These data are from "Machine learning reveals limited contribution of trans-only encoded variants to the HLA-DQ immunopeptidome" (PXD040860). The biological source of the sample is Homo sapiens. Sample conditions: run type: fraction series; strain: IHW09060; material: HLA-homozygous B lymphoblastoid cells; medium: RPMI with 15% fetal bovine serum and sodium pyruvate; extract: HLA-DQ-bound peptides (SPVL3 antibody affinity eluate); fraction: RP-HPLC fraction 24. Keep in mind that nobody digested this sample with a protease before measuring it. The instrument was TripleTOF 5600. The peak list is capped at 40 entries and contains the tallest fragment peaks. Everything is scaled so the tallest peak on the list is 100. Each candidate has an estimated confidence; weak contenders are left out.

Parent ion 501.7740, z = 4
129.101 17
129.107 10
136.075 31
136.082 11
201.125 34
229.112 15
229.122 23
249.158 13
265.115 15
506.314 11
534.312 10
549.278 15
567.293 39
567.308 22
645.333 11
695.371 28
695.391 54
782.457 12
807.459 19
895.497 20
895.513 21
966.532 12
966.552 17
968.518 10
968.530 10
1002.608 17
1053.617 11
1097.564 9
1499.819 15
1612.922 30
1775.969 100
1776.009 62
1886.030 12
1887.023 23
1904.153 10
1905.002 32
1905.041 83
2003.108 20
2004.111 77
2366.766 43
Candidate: VEYITRYIASLKQRYT [99%]
Monoisotopic mass: 2003.0840 Da
Error: -8.5 ppm
Intensity explained: 56%
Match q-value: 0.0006
Protein: Proteasome subunit alpha type-7 (PSMA7, O14818)
Species: Homo sapiens
Neutral mass: 2003.067 Da
Residues whose order the peaks leave open: T5-I8, S10-L11, Q13-T16
Assigned peaks: 136.08 -> imm Y, 201.13 -> a2, 229.12 -> b2, 265.12 -> y2-H2O, 534.31 -> internal YITR, 549.28 -> y4-H2O, 567.29 -> y4, 695.39 -> y5, 895.50 -> y7, 966.53 -> y8, 1499.82 -> y12, 1612.92 -> y13, 1775.97 -> y14, 1887.02 -> y15-H2O, 1905.04 -> y15, 2004.11 -> parent